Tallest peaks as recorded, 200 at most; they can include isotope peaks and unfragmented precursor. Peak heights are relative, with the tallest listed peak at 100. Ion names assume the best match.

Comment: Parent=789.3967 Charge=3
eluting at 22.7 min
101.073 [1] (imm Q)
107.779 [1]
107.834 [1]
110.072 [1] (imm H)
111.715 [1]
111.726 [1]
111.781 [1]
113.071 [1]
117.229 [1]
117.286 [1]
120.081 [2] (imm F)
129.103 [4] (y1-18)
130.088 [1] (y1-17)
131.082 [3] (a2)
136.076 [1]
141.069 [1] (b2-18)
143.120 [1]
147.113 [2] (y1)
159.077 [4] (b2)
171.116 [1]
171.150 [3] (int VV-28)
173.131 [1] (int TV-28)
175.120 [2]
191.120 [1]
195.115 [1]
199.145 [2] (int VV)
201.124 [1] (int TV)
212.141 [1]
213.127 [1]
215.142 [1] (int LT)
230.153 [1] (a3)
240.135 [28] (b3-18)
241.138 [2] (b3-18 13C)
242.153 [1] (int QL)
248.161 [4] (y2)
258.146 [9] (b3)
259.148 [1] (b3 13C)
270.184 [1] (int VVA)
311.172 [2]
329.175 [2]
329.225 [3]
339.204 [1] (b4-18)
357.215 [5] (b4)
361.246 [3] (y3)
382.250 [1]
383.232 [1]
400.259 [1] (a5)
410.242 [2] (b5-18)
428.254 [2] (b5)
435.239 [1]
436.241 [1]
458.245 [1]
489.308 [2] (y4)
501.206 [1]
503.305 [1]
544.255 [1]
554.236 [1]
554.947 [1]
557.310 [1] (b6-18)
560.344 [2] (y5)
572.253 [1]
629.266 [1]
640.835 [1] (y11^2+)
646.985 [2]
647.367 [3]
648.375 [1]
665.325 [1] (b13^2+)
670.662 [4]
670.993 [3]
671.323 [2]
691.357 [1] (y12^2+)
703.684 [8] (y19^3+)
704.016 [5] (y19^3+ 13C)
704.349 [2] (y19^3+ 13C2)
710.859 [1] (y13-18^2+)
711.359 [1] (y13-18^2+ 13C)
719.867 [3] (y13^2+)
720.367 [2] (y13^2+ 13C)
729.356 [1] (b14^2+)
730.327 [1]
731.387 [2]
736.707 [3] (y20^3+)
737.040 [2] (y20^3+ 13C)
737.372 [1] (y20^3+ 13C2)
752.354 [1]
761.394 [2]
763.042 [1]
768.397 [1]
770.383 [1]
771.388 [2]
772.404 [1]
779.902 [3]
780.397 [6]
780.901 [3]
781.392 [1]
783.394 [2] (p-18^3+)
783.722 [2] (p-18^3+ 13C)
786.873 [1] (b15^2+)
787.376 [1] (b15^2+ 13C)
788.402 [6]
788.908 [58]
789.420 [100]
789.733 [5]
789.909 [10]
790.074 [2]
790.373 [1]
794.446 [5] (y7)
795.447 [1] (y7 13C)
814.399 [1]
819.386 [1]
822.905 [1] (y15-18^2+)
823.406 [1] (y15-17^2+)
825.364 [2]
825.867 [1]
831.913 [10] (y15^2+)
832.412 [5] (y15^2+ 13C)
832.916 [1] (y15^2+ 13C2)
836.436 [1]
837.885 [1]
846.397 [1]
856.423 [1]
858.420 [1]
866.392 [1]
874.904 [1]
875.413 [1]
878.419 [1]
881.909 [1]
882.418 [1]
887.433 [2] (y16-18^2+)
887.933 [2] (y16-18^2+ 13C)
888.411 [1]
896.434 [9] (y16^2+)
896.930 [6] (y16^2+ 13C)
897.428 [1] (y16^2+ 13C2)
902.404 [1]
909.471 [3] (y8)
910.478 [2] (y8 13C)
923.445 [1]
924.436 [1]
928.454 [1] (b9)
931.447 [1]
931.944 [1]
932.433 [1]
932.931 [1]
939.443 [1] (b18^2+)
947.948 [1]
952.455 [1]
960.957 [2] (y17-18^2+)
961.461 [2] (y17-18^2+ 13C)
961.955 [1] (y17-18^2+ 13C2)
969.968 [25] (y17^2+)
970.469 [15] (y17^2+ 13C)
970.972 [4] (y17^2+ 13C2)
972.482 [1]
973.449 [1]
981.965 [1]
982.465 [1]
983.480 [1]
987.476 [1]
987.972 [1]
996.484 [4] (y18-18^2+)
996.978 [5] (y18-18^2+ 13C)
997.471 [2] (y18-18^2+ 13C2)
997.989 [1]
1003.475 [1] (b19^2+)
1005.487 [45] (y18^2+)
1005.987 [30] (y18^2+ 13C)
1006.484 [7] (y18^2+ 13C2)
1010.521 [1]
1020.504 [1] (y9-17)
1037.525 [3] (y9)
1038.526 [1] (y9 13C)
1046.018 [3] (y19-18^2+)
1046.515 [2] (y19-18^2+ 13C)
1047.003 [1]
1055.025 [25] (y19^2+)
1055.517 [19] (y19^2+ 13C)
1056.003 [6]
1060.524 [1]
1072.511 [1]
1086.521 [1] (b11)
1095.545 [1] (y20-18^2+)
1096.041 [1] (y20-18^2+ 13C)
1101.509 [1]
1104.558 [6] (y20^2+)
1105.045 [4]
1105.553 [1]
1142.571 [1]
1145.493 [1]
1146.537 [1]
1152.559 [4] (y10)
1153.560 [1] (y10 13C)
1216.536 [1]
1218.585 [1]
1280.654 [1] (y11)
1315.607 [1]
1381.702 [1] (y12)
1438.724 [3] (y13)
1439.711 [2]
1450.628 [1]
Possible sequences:
#1 GTVVAFESHGTKDQDFSAQLTK | 0.99
Modifications: none | Theoretical neutral mass: 2365.1550 Da | Intensity explained: 57% | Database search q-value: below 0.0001 | Observed mass: 2365.168 Da

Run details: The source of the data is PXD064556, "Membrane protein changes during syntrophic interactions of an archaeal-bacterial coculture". Species listed for the study: Nitratidesulfovibrio vulgaris str. Hildenborough and Methanococcus maripaludis S2. Conditions of this sample: material: whole cells; medium: CCMA medium, anaerobic, 37 °C; time: stationary phase. Proteolysis was carried out with trypsin. Fragmentation by HCD; spectra measured on Orbitrap Exploris 480.